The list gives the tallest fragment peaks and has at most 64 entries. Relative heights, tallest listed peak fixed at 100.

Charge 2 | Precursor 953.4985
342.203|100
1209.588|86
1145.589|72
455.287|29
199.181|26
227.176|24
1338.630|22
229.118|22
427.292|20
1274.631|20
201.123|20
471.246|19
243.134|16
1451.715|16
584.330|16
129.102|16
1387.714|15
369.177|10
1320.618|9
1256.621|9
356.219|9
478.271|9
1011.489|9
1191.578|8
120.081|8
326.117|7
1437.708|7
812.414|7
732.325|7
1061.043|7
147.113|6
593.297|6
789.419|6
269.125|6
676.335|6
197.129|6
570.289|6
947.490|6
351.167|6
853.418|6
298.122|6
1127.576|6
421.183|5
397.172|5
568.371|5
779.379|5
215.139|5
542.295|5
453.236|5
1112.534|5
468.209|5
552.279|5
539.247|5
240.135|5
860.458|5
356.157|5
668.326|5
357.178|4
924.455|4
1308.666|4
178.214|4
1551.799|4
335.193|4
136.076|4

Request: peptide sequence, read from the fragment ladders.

Precursor record: m/z 953.4985 | charge 2+ | neutral mass 1904.982 Da.

Start at 19.018 (water plus a proton) and follow the y series from the C-terminus:
y1 147.113: +128.095 = K
y ion 478.271: +331.158 = a stretch of undetermined residues
y ion 593.297: +115.026 = D
y ion 853.418: +260.121 = possibly L/I + M(+15.99), or P + Y
y ion 924.455: +71.037 = A
y ion 1011.489: +87.034 = S
y ion 1112.534: +101.045 = T
y ion 1209.588: +97.054 = P
y ion 1338.630: +129.042 = E
y ion 1451.715: +113.085 = L/I
Difference between MH+ and the last y ion: 454.27 = a stretch of undetermined residues

The b series is read from the N-terminus and starts from a proton (1.007):
b2 227.176: +226.169 = possibly L/I + L/I
b3 342.203: +115.027 = D
b4 455.287: +113.084 = L/I
b5 568.371: +113.084 = L/I

From these steps alone: [226.169]DLLEPTSA[260.121]D[331.158]K. Read L as L or I.

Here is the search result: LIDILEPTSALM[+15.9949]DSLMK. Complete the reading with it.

Gap 226.169 -> LI (226.168)
Gap 260.121 -> LM[+15.9949] (260.119)
Gap 331.158 -> SLM (331.157)
The whole peptide comes to 1904.984 Da, against 1904.982 measured.

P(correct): 99%
Fragment matches: y1-H2O (129.102); y1 (147.113); a2 (199.181); int. SL (201.123); int. LE-CO (215.139); b2 (227.176); int. ID (229.118); int. LE (243.134); b3 (342.203); int. ILE (356.219); int. PTSA (357.178); a4 (427.292); b4 (455.287); int. DILE (471.246); y4 (478.271); b5 (568.371); y5 (593.297); y6-CH4SO (676.335); y7-CH4SO (789.419); y7 (853.418); y8-CH4SO (860.458); y8 (924.455); y9-CH4SO (947.490); y9 (1011.489); y10 (1112.534); y11-CH4SO (1145.589); y11-H2O (1191.578); y11 (1209.588); y12-CH4SO (1274.631); y12-H2O (1320.618); y12 (1338.630); y13-CH4SO (1387.714); y13 (1451.715)